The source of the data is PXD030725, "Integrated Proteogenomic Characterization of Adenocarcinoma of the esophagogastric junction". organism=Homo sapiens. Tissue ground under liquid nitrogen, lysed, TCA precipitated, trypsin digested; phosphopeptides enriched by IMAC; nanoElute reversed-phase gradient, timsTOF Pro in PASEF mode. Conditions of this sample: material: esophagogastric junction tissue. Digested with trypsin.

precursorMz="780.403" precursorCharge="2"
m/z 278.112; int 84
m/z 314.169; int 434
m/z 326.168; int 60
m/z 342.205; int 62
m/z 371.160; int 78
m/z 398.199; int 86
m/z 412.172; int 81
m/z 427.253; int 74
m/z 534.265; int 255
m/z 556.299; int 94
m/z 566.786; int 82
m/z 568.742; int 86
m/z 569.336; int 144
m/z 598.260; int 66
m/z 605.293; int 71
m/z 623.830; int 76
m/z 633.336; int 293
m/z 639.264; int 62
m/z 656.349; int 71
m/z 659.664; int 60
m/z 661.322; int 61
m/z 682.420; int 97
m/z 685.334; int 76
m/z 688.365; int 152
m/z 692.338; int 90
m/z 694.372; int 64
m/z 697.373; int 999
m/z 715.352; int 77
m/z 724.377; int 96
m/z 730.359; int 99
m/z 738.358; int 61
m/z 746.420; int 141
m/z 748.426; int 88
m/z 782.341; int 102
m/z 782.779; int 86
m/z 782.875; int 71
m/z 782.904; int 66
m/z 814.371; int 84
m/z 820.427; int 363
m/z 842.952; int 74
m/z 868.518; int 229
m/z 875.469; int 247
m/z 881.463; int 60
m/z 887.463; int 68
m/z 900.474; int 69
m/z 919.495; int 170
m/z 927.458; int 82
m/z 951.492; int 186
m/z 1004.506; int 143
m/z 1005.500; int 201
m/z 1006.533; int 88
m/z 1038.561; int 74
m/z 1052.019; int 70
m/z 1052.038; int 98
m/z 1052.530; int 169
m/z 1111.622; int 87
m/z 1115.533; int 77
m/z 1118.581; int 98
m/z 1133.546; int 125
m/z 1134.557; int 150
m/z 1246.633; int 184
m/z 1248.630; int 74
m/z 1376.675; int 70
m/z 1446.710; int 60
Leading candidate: IAELEEELVC[Carbamidomethyl]VQK
Estimated confidence: near certain
Not ruled out: -
Mods: carbamidomethylation on C10 | Formula: C67H114N16O24S | Theoretical neutral mass: 1558.7913 Da | Explained intensity: 33% | Bonds covered: 8 of 12 | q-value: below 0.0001 | Species: Homo sapiens | Observed mass: 1558.791 Da
Peak annotations:
m/z 278.112; int 84; id n/a
m/z 314.169; int 434; id b3
m/z 326.168; int 60; id n/a
m/z 342.205; int 62; id n/a
m/z 371.160; int 78; id n/a
m/z 398.199; int 86; id n/a
m/z 412.172; int 81; id n/a
m/z 427.253; int 74; id b4
m/z 534.265; int 255; id y4
m/z 556.299; int 94; id b5
m/z 566.786; int 82; id n/a
m/z 568.742; int 86; id n/a
m/z 569.336; int 144; id n/a
m/z 598.260; int 66; id n/a
m/z 605.293; int 71; id n/a
m/z 623.830; int 76; id y10²⁺
m/z 633.336; int 293; id y5
m/z 639.264; int 62; id n/a
m/z 656.349; int 71; id n/a
m/z 659.664; int 60; id n/a
m/z 661.322; int 61; id n/a
m/z 682.420; int 97; id n/a
m/z 685.334; int 76; id b6
m/z 688.365; int 152; id n/a
m/z 692.338; int 90; id n/a
m/z 694.372; int 64; id n/a
m/z 697.373; int 999; id n/a
m/z 715.352; int 77; id y12-NH3²⁺
m/z 724.377; int 96; id n/a
m/z 730.359; int 99; id n/a
m/z 738.358; int 61; id n/a
m/z 746.420; int 141; id y6
m/z 748.426; int 88; id n/a
m/z 782.341; int 102; id n/a
m/z 782.779; int 86; id n/a
m/z 782.875; int 71; id n/a
m/z 782.904; int 66; id n/a
m/z 814.371; int 84; id b7
m/z 820.427; int 363; id n/a
m/z 842.952; int 74; id n/a
m/z 868.518; int 229; id n/a
m/z 875.469; int 247; id y7
m/z 881.463; int 60; id n/a
m/z 887.463; int 68; id n/a
m/z 900.474; int 69; id n/a
m/z 919.495; int 170; id n/a
m/z 927.458; int 82; id b8
m/z 951.492; int 186; id n/a
m/z 1004.506; int 143; id y8
m/z 1005.500; int 201; id n/a
m/z 1006.533; int 88; id n/a
m/z 1038.561; int 74; id n/a
m/z 1052.019; int 70; id n/a
m/z 1052.038; int 98; id n/a
m/z 1052.530; int 169; id n/a
m/z 1111.622; int 87; id n/a
m/z 1115.533; int 77; id y9-H2O
m/z 1118.581; int 98; id n/a
m/z 1133.546; int 125; id y9
m/z 1134.557; int 150; id y9 iso1
m/z 1246.633; int 184; id y10
m/z 1248.630; int 74; id n/a
m/z 1376.675; int 70; id n/a
m/z 1446.710; int 60; id y12